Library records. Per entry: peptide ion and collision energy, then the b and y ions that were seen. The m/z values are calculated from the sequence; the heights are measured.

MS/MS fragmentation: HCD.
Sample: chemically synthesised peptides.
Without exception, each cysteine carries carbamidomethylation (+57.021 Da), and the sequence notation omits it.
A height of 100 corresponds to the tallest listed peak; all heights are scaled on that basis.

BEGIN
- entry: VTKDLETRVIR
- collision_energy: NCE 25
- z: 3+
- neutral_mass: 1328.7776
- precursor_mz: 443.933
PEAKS
  175.119[2.5%] [y(1)+]
  201.123[12.7%] [b(2)+]
  288.203[0.2%] [y(2)+]
  322.714[31.3%] [y(5)++]
  329.218[0.4%] [b(3)+]
  387.235[1.3%] [y(6)++]
  387.271[0.5%] [y(3)+]
  443.777[24.7%] [y(7)++]
  472.264[0.4%] [b(8)++]
  501.291[39.7%] [y(8)++]
  521.798[0.1%] [b(9)++]
  557.329[1.9%] [b(5)+]
  565.338[100.0%] [y(9)++]
  578.340[0.4%] [b(10)++]
  615.862[78.6%] [y(10)++]
  644.420[0.5%] [y(5)+]
  686.372[3.6%] [b(6)+]
  886.547[0.1%] [y(7)+]
  1001.574[0.2%] [y(8)+]
END

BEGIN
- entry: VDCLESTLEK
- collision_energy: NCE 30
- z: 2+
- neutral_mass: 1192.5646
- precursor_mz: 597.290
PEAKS
  147.113[22.4%] [y(1)+]
  215.103[37.7%] [b(2)+]
  276.155[12.6%] [y(2)+]
  375.133[42.7%] [b(3)+]
  389.239[9.6%] [y(3)+]
  488.217[1.5%] [b(4)+]
  490.242[34.9%] [y(8)++]
  547.755[4.1%] [y(9)++]
  577.319[48.0%] [y(5)+]
  617.260[1.5%] [b(5)+]
  706.362[100.0%] [y(6)+]
  819.446[66.1%] [y(7)+]
  979.477[72.5%] [y(8)+]
  1047.466[1.1%] [b(9)+]
  1094.503[68.3%] [y(9)+]
END

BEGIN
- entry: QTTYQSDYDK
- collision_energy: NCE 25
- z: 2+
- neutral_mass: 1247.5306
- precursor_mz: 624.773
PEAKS
  147.113[12.7%] [y(1)+]
  230.114[28.7%] [b(2)+]
  262.140[16.1%] [y(2)+]
  314.135[6.7%] [y(5)++]
  331.161[3.2%] [b(3)+]
  378.164[1.0%] [y(6)++]
  425.203[20.3%] [y(3)+]
  459.696[19.3%] [y(7)++]
  494.225[5.6%] [b(4)+]
  510.219[17.1%] [y(8)++]
  540.230[17.1%] [y(4)+]
  560.743[3.1%] [y(9)++]
  622.283[1.6%] [b(5)+]
  627.262[100.0%] [y(5)+]
  755.321[78.2%] [y(6)+]
  824.342[2.0%] [b(7)+]
  918.384[39.7%] [y(7)+]
  1019.432[60.3%] [y(8)+]
  1102.432[3.4%] [b(9)+]
  1120.479[10.6%] [y(9)+]
END

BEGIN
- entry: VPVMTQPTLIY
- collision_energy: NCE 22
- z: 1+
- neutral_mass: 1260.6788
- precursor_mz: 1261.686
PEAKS
  197.128[0.5%] [b(2)+]
  296.197[0.7%] [b(3)+]
  427.237[1.8%] [b(4)+]
  528.285[3.3%] [b(5)+]
  606.350[26.1%] [y(5)+]
  656.344[69.5%] [b(6)+]
  734.408[8.9%] [y(6)+]
  753.396[3.5%] [b(7)+]
  835.456[5.0%] [y(7)+]
  854.444[8.3%] [b(8)+]
  966.496[4.8%] [y(8)+]
  967.528[49.2%] [b(9)+]
  1065.565[0.8%] [y(9)+]
  1080.612[100.0%] [b(10)+]
  1162.618[2.1%] [y(10)+]
END

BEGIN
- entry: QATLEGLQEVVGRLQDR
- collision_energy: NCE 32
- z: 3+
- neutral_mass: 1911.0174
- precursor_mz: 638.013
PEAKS
  175.119[15.4%] [y(1)+]
  200.103[8.6%] [b(2)+]
  290.146[0.3%] [y(2)+]
  301.151[3.9%] [b(3)+]
  372.709[1.7%] [y(6)++]
  418.204[0.6%] [y(3)+]
  422.243[2.2%] [y(7)++]
  471.778[5.6%] [y(8)++]
  531.289[1.7%] [y(4)+]
  536.299[6.9%] [y(9)++]
  600.328[16.1%] [y(10)++]
  656.870[8.1%] [y(11)++]
  685.381[100.0%] [y(12)++]
  749.902[73.8%] [y(13)++]
  806.444[28.2%] [y(14)++]
  843.480[0.4%] [y(7)+]
  856.968[56.3%] [y(15)++]
  869.460[0.5%] [b(16)++]
  892.487[11.0%] [y(16)++]
END

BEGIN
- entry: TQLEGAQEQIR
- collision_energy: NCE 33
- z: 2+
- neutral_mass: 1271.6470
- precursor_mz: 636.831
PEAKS
  175.119[9.9%] [y(1)+]
  230.114[100.0%] [b(2)+]
  288.203[3.6%] [y(2)+]
  337.185[0.8%] [y(5)++]
  343.198[15.6%] [b(3)+]
  416.262[7.0%] [y(3)+]
  465.736[0.9%] [y(8)++]
  472.240[3.1%] [b(4)+]
  522.278[1.4%] [y(9)++]
  529.262[0.4%] [b(5)+]
  545.304[9.6%] [y(4)+]
  600.299[0.8%] [b(6)+]
  673.363[15.2%] [y(5)+]
  728.357[0.7%] [b(7)+]
  744.400[11.1%] [y(6)+]
  801.421[68.4%] [y(7)+]
  930.464[60.6%] [y(8)+]
  1043.548[85.6%] [y(9)+]
  1171.607[0.6%] [y(10)+]
END

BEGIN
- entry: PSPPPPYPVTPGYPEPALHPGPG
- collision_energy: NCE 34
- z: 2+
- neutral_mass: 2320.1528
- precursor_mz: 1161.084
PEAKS
  173.092[54.4%] [y(2)+]
  185.092[18.5%] [b(2)+]
  230.114[25.2%] [y(3)+]
  282.145[17.9%] [b(3)+]
  327.166[100.0%] [y(4)+]
  379.198[13.9%] [b(4)+]
  464.225[21.2%] [y(5)+]
  736.366[9.5%] [b(7)+]
  745.399[20.7%] [y(8)+]
  971.495[16.7%] [y(10)+]
  971.989[62.8%] [y(19)++]
  1020.515[27.1%] [y(20)++]
  1069.041[51.6%] [y(21)++]
  1288.632[36.1%] [y(13)+]
  1389.680[8.1%] [y(14)+]
  1576.768[12.1%] [b(15)+]
  1585.801[26.6%] [y(16)+]
  1673.821[23.9%] [b(16)+]
  1845.917[10.7%] [y(18)+]
  1942.970[16.5%] [y(19)+]
END

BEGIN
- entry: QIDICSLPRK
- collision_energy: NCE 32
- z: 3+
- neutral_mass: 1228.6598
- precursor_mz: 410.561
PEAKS
  147.113[7.5%] [y(1)+]
  200.637[5.2%] [y(3)++]
  242.150[2.1%] [b(2)+]
  257.179[1.4%] [y(4)++]
  300.695[1.7%] [y(5)++]
  303.214[4.2%] [y(2)+]
  357.177[3.1%] [b(3)+]
  380.710[40.5%] [y(6)++]
  400.267[100.0%] [y(3)+]
  437.252[6.3%] [y(7)++]
  470.261[3.7%] [b(4)+]
  494.766[10.2%] [y(8)++]
  513.351[20.2%] [y(4)+]
  542.284[1.1%] [b(9)++]
  551.308[0.8%] [y(9)++]
  600.383[59.5%] [y(5)+]
  630.292[0.4%] [b(5)+]
  717.324[0.3%] [b(6)+]
  760.413[46.5%] [y(6)+]
  873.497[1.5%] [y(7)+]
  988.524[1.4%] [y(8)+]
END

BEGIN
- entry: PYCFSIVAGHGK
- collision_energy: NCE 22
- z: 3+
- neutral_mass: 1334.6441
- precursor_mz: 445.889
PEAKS
  147.113[1.4%] [y(1)+]
  199.611[1.2%] [y(4)++]
  204.134[3.3%] [y(2)+]
  235.130[10.5%] [y(5)++]
  261.123[3.2%] [b(2)+]
  284.664[34.5%] [y(6)++]
  341.193[7.6%] [y(3)+]
  341.206[7.6%] [y(7)++]
  384.722[1.2%] [y(8)++]
  398.215[29.2%] [y(4)+]
  421.154[8.4%] [b(3)+]
  458.256[1.0%] [y(9)++]
  469.252[100.0%] [y(5)+]
  538.271[10.7%] [y(10)++]
  566.766[1.0%] [b(10)++]
  568.222[11.0%] [b(4)+]
  568.320[75.8%] [y(6)+]
  595.277[0.5%] [b(11)++]
  619.803[9.4%] [y(11)++]
  655.254[43.7%] [b(5)+]
  681.404[7.2%] [y(7)+]
  768.339[29.6%] [b(6)+]
  867.407[5.2%] [b(7)+]
  915.505[1.5%] [y(9)+]
END

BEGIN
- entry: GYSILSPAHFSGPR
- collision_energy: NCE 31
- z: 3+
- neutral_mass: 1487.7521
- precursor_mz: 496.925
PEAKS
  175.119[10.7%] [y(1)+]
  221.092[19.5%] [b(2)+]
  308.124[19.1%] [b(3)+]
  350.680[22.4%] [y(6)++]
  386.198[8.2%] [y(7)++]
  416.225[12.0%] [y(4)+]
  434.725[100.0%] [y(8)++]
  478.241[81.5%] [y(9)++]
  534.783[50.7%] [y(10)++]
  563.294[27.9%] [y(5)+]
  591.325[21.3%] [y(11)++]
  634.841[42.7%] [y(12)++]
  700.353[14.3%] [y(6)+]
  771.390[10.3%] [y(7)+]
  868.442[41.1%] [y(8)+]
  955.474[21.6%] [y(9)+]
  1068.558[8.1%] [y(10)+]
END

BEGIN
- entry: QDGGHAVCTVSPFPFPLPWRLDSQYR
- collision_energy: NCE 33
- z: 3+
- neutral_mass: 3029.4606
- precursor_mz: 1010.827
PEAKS
  175.119[85.7%] [y(1)+]
  495.195[14.9%] [b(5)+]
  553.273[100.0%] [y(4)+]
  562.286[14.2%] [y(8)++]
  566.232[38.7%] [b(6)+]
  715.881[25.8%] [y(11)++]
  837.941[18.2%] [y(13)++]
  960.002[54.3%] [y(15)++]
  1003.518[56.9%] [y(16)++]
  1053.052[22.6%] [y(17)++]
  1183.591[85.7%] [y(19)++]
  1233.125[80.5%] [y(20)++]
  1268.644[85.4%] [y(21)++]
END

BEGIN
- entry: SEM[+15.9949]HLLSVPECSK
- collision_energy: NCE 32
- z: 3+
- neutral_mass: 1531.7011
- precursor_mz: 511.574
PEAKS
  147.113[2.7%] [y(1)+]
  217.082[2.5%] [b(2)+]
  234.145[3.3%] [y(2)+]
  307.634[0.6%] [b(5)++]
  310.639[53.2%] [y(5)++]
  360.173[0.4%] [y(6)++]
  364.117[0.6%] [b(3)+]
  364.176[1.3%] [b(6)++]
  394.175[20.6%] [y(3)+]
  407.692[3.7%] [b(7)++]
  501.176[9.2%] [b(4)+]
  505.752[0.4%] [b(9)++]
  523.218[13.2%] [y(4)+]
  614.260[20.3%] [b(5)+]
  620.271[100.0%] [y(5)+]
  658.820[1.5%] [y(11)++]
  719.339[3.0%] [y(6)+]
  727.344[11.6%] [b(6)+]
  806.371[6.6%] [y(7)+]
  814.376[16.7%] [b(7)+]
  913.445[1.6%] [b(8)+]
  919.455[1.4%] [y(8)+]
END

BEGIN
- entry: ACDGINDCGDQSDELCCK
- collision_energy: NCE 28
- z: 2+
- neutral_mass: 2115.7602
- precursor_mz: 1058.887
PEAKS
  147.113[5.8%] [y(1)+]
  232.075[26.8%] [b(2)+]
  307.143[50.4%] [y(2)+]
  347.102[14.9%] [b(3)+]
  404.123[43.9%] [b(4)+]
  467.174[80.9%] [y(3)+]
  517.208[34.7%] [b(5)+]
  580.258[43.4%] [y(4)+]
  631.250[6.8%] [b(6)+]
  709.301[30.5%] [y(5)+]
  746.277[13.7%] [b(7)+]
  800.787[4.2%] [y(13)++]
  824.328[26.0%] [y(6)+]
  857.329[6.0%] [y(14)++]
  885.840[6.7%] [y(15)++]
  911.360[68.3%] [y(7)+]
  943.354[6.9%] [y(16)++]
  1023.369[6.0%] [y(17)++]
  1039.418[32.4%] [y(8)+]
  1078.356[15.4%] [b(10)+]
  1154.445[15.6%] [y(9)+]
  1206.415[6.5%] [b(11)+]
  1211.467[65.8%] [y(10)+]
  1371.497[57.0%] [y(11)+]
  1486.524[53.0%] [y(12)+]
  1600.567[100.0%] [y(13)+]
  1770.673[4.7%] [y(15)+]
  1885.700[5.1%] [y(16)+]
END

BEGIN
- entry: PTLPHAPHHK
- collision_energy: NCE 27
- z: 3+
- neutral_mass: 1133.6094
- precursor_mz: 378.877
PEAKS
  147.113[16.8%] [y(1)+]
  199.108[11.7%] [b(2)+]
  211.119[2.5%] [y(3)++]
  273.655[100.0%] [b(5)++]
  284.172[28.0%] [y(2)+]
  295.164[4.5%] [y(5)++]
  309.174[14.1%] [b(6)++]
  312.192[4.7%] [b(3)+]
  363.693[13.6%] [y(6)++]
  409.245[10.5%] [b(4)+]
  412.220[78.5%] [y(7)++]
  421.231[9.7%] [y(3)+]
  426.230[3.2%] [b(8)++]
  468.762[21.7%] [y(8)++]
  518.283[41.3%] [y(4)+]
  519.286[23.3%] [y(9)++]
  546.303[4.6%] [b(5)+]
  589.320[21.4%] [y(5)+]
  617.341[7.2%] [b(6)+]
  823.432[16.6%] [y(7)+]
  851.452[3.7%] [b(8)+]
END